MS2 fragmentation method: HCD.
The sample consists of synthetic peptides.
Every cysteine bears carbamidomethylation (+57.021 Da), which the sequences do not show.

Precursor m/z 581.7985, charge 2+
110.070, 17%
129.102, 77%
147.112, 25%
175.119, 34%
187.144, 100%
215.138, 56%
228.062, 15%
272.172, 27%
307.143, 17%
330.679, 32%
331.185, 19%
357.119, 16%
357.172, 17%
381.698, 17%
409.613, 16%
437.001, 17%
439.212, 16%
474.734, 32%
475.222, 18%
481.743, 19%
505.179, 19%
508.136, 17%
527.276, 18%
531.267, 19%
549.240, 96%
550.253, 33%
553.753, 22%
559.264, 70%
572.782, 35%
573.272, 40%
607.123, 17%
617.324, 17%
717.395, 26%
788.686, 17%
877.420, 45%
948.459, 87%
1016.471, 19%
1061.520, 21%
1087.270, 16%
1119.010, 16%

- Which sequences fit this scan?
    TLACTERPSK (0.99)

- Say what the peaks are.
  129.102: y1-H2O+
147.112: y1+
187.144: a2+
215.138: b2+
439.212: y7++
474.734: y8++
531.267: y9++
572.782: parent-H2O++
717.395: y6+
877.420: y7+
948.459: y8+
1016.471: b9+